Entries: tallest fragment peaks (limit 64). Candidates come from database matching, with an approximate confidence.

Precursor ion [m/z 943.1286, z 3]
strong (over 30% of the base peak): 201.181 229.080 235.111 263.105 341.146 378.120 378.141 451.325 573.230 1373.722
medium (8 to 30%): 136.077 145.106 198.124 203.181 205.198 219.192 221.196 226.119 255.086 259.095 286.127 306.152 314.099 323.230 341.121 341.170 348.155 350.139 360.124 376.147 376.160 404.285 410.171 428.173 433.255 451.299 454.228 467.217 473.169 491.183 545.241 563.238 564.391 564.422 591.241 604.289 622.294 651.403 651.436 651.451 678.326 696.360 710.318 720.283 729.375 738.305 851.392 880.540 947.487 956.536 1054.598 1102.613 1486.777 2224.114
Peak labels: {"y1": 451.325, "y3": 651.436, "y5": 880.540, "y7": 1054.598, "y10": 1373.722, "y11": 1486.777, "y17": 2224.114, "b2": 229.080, "b3": 376.147, "b4": 491.183, "b4-H2O": 473.169, "a3": 348.155, "PQD internal": 341.146, "DLPQ internal": 454.228, "PQDSY internal": 591.241, "PQDSYF internal": 738.305, "imm Y": 136.077}
Likeliest peptide: [Acetyl]-ADFDLPQDSYFLGFDSSTQSLK[iTRAQ8plex]
Reliability: 90%
Modifications: acetylation on the N-terminus and an iTRAQ 8-plex tag on K22
Formula: C121[13C]7H187N28[15N]O43
Explained intensity: 31%
Bond coverage: 10 of 21
Neutral mass: 2826.364 Da

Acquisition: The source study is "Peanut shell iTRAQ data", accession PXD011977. Species: Arachis hypogaea. Sample details: run type: fraction series; material: shell; extract: high-pH reversed-phase peptide fraction; itraq channels: mixed treatment conditions. Digestion was done with trypsin. The measurements were made on TripleTOF 5600.